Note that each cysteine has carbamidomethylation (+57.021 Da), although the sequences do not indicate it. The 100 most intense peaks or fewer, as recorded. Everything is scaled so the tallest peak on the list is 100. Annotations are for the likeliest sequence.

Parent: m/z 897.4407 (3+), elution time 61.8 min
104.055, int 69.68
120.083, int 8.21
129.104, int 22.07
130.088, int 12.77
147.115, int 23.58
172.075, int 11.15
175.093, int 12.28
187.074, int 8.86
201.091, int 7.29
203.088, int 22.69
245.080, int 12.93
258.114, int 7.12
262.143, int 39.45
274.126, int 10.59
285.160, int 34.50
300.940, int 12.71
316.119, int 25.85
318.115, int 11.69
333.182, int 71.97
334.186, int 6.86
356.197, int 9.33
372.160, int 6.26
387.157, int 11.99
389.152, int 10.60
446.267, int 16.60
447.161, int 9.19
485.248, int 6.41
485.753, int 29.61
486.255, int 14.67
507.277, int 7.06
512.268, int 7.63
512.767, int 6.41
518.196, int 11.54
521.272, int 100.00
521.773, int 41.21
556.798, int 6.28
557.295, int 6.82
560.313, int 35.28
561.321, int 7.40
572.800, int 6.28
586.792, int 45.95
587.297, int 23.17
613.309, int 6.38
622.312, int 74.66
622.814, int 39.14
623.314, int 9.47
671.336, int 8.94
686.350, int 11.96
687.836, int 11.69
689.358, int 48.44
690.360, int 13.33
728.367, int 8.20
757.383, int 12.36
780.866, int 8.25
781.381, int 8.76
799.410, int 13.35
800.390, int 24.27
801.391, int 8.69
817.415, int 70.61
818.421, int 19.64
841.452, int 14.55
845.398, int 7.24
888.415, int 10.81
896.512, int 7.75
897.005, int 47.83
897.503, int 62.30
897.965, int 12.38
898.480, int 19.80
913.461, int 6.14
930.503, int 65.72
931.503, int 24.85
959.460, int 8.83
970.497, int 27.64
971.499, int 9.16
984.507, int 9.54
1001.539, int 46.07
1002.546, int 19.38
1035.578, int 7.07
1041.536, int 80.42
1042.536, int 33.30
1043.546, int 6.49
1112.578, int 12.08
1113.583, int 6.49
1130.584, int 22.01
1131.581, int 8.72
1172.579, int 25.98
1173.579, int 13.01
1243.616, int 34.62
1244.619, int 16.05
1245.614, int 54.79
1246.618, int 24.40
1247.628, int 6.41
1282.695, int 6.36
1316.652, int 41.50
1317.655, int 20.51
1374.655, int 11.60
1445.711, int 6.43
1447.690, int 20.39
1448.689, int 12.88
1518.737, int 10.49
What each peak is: {"147.115": "y1+", "262.143": "y2+", "333.182": "y3+", "446.267": "y4+", "560.313": "y5+", "689.358": "y6+", "817.415": "y7+", "930.503": "y8+", "1001.539": "y9+", "1130.584": "y10+", "1245.614": "y11+", "1316.652": "y12+", "1447.690": "y13+", "1518.737": "y14+", "172.075": "b2+", "285.160": "b3+", "356.197": "b4+", "728.367": "b7+", "841.452": "b8+", "970.497": "b9+", "485.753": "b9++", "1041.536": "b10+", "521.272": "b10++", "1172.579": "b11+", "586.792": "b11++", "1243.616": "b12+", "622.312": "b12++", "1374.655": "b13+", "687.836": "b13++", "780.866": "b15++", "129.104": "y1-H2O+", "130.088": "y1-NH3+", "799.410": "y7-H2O+", "800.390": "y7-NH3+", "984.507": "y9-NH3+", "1112.578": "y10-H2O+", "512.268": "b10-H2O++", "613.309": "b12-H2O++", "175.093": "internal-AM-CO", "187.074": "internal-AD", "201.091": "internal-EA", "203.088": "internal-AM", "245.080": "internal-DE", "258.114": "internal-QE", "274.126": "internal-AMA", "316.119": "internal-ADE", "318.115": "internal-MAD", "387.157": "internal-ADEA", "389.152": "internal-AMAD", "447.161": "internal-MADE", "104.055": "immonium M", "334.186": "y3+ M+1", "486.255": "b9++ M+1", "512.767": "b10-H2O++ M+1", "521.773": "b10++ M+1", "561.321": "y5+ M+1", "587.297": "b11++ M+1", "622.814": "b12++ M+1", "623.314": "b12++ M+2", "690.360": "y6+ M+1", "801.391": "y7-NH3+ M+1", "818.421": "y7+ M+1", "931.503": "y8+ M+1", "971.499": "b9+ M+1", "1002.546": "y9+ M+1", "1042.536": "b10+ M+1", "1043.546": "b10+ M+2", "1113.583": "y10-H2O+ M+1", "1131.581": "y10+ M+1", "1173.579": "b11+ M+1", "1244.619": "b12+ M+1", "1246.618": "y11+ M+1", "1247.628": "y11+ M+2", "1317.655": "y12+ M+1", "1448.689": "y13+ M+1"}
Match: NGLAKDELEAMAMADEAIQENIADK (confidence 0.99)
Mods: none | Molecular formula: C111H184N30O43S2 | Matched intensity: 85% | Measured neutral mass: 2689.300 Da | Order not shown by the fragments: N1-G2, K5-E7

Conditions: Sample details: material: bacterial cells; medium: meat simulation medium; time: exponential growth phase. For digestion, trypsin was used. Instrument used: Q Exactive HF-X. Fragmentation used: HCD.